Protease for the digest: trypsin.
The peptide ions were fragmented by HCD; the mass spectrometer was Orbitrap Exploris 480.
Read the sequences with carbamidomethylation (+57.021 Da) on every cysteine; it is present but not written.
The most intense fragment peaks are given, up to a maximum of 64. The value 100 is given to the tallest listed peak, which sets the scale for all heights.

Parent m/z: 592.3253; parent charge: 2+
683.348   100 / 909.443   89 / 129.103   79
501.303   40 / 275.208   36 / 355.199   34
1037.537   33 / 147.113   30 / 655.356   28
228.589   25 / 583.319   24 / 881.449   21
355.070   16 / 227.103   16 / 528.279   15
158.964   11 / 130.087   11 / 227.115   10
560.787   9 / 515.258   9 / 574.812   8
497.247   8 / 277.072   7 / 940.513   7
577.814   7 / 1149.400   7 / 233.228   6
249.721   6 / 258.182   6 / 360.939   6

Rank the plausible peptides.
SRSPSPAPEKK (0.99)

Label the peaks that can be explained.
683.348 (b7), 909.443 (b9), 129.103 (y1-H2O), 501.303 (y4), 275.208 (y2), 355.199 (internal PEK), 1037.537 (b10), 147.113 (y1), 655.356 (a7), 583.319 (prec-H2O^2+), 881.449 (a9), 227.103 (internal PE), 130.087 (y1-NH3), 227.115 (b2-NH3), 515.258 (b5), 497.247 (b5-H2O), 940.513 (y9), 258.182 (y2-NH3)

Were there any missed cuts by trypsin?
2, namely after R2 and K10.

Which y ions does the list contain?
y1, y2, y4 and y9.

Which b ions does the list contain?
b5, b7, b9 and b10.